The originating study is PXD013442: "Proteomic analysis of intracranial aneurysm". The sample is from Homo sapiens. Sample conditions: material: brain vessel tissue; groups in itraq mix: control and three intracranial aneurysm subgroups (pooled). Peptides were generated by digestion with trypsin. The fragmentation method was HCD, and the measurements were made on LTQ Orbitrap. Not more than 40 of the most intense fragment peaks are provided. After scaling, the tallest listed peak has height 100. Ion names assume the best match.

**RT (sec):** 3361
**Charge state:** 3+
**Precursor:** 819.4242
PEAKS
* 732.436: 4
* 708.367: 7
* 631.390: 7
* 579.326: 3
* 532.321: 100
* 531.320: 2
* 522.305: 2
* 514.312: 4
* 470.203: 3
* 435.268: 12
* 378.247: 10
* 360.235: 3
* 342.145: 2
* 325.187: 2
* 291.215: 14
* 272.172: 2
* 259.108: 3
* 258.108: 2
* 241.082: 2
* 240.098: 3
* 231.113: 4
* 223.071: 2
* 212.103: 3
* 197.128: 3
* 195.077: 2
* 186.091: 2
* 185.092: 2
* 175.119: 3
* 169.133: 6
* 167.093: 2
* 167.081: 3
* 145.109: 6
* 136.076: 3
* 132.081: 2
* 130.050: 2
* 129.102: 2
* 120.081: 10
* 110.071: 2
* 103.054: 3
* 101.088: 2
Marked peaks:
- y1, 291.215
- y2, 378.247
- y3, 435.268
- y4, 532.321
- y5, 631.390
- y6, 732.436
- b3, 522.305
- b4, 579.326
- b5, 708.367
- y2-H2O, 360.235
- y4-H2O, 514.312
- SP-H2O internal, 167.081
- PV-CO internal, 169.133
- SP internal, 185.092
- PV internal, 197.128
- QE-H2O internal, 240.098
- QE internal, 258.108
- PVQ internal, 325.187
- F immonium, 120.081
- Y immonium, 136.076
- tag ion, 145.109
Interpretation: [iTRAQ4plex]-ITYGETGGNSPVQEFTVPGSK[iTRAQ4plex], probability 0.90
Modifications: an iTRAQ 4-plex tag on the N-terminus and an iTRAQ 4-plex tag on K21; Precursor mass error: +1.3 ppm; Share of listed intensity explained: 82%; Stretches of unproven order: I1-Y3, T6-F15